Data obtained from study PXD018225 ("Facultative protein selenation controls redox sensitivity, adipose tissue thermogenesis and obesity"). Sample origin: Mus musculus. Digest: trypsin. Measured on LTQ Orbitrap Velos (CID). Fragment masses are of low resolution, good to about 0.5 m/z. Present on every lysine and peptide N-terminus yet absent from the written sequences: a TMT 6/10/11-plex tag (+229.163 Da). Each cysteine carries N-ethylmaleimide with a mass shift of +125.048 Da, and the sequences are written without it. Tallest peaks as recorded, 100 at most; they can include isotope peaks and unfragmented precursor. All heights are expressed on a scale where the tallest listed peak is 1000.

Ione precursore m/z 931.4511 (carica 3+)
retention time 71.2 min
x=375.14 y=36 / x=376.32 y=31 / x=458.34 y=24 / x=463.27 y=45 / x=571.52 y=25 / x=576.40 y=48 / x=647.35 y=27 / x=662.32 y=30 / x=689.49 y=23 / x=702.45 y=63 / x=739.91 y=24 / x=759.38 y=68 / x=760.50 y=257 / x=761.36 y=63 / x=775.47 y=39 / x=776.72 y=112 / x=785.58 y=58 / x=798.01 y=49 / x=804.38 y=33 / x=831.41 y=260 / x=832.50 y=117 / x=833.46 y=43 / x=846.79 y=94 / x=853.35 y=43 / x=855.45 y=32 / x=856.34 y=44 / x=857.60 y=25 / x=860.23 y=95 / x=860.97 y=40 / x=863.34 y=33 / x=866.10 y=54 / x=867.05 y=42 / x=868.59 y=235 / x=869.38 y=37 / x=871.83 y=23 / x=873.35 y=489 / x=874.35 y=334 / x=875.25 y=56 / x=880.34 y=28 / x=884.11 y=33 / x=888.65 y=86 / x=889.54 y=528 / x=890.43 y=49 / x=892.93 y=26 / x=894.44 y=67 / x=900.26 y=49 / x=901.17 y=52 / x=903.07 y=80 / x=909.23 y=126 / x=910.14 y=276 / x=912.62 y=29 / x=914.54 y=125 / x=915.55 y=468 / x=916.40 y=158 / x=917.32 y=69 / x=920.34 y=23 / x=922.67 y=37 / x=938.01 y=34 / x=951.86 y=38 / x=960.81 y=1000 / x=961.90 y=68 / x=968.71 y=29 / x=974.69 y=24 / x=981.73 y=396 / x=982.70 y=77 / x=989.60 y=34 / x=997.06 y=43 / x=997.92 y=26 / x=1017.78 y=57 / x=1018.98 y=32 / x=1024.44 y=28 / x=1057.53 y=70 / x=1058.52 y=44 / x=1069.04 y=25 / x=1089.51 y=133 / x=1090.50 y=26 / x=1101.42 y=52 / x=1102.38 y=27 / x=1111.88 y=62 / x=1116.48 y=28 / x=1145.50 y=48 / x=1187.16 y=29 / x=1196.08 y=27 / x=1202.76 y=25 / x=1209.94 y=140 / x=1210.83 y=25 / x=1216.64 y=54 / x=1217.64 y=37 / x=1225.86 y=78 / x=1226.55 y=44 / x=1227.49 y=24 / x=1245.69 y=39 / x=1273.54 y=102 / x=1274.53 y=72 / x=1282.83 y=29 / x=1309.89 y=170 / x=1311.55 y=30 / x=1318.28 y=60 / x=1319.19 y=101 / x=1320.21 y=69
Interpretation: LS[+27.9949]LMEPESEFRDIDNPSAEAER (prob. 0.90)
Elemental formula: C115[13C]4H187N30[15N]O44S
Calculated monoisotopic mass: 2791.3173 Da
Precursor mass error: +5.1 ppm
Intensity explained: 45%
Source protein: Perilipin-1 (Plin1, Q8CGN5)
Residues: 409-430
Neutral mass: 2791.331 Da
Residues whose order the peaks leave open: L1-M4, P6-E7, S8-E9, F10-D12, I13-D14, S17-E19, A20-E21
What each peak is:
ion	m/z
y3	375.14
y6	662.32
y7	759.38
y8	873.35
y10	1101.42
y13++	760.50
y15++	868.59
y17++	981.73
b4	702.45
b5	831.41
b7	1057.53
b9	1273.54
b12++	846.79
b14++	960.81
b19++	1209.94
b21++	1309.89
b5 M+1	832.50
y8 M+1	874.35
b7 M+1	1058.52
y10 M+1	1102.38
b9 M+1	1274.53